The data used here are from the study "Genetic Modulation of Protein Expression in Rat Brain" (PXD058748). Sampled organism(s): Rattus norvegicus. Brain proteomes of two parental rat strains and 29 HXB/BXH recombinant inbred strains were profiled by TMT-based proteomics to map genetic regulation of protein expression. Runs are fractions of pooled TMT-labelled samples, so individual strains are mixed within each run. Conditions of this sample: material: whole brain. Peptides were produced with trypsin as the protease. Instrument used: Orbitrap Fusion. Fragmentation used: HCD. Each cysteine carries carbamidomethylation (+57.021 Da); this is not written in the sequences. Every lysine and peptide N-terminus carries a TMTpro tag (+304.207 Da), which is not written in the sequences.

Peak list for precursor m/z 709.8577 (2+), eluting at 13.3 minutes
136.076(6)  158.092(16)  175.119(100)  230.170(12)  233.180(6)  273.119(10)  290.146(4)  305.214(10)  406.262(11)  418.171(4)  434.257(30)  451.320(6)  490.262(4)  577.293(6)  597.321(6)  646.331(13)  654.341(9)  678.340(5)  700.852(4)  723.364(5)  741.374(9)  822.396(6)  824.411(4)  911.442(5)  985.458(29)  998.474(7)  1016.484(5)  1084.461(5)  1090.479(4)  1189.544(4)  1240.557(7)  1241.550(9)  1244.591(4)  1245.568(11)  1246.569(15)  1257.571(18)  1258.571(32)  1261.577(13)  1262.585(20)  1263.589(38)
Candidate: EYGSTSSIDR (99%)
Explained intensity: 57%
Cleavages seen: 9 of 9
Precursor neutral mass: 1417.701 Da
Order not shown by the fragments: none
Ion assignments: [(175.119, "y(1)+"), (290.146, "y(2)+"), (490.262, "y(4)+"), (577.293, "y(5)+"), (678.340, "y(6)+"), (822.396, "y(8)+"), (985.458, "y(9)+"), (434.257, "b(1)+"), (597.321, "b(2)+"), (654.341, "b(3)+"), (741.374, "b(4)+"), (1016.484, "b(7)+"), (1244.591, "b(9)+"), (158.092, "y(1)-NH3+"), (273.119, "y(2)-NH3+"), (723.364, "b(4)-H2O+"), (824.411, "b(5)-H2O+"), (911.442, "b(6)-H2O+"), (998.474, "b(7)-H2O+"), (406.262, "a(1)+"), (700.852, "precursor-H2O++"), (136.076, "Y immonium"), (305.214, "cleaved tag")]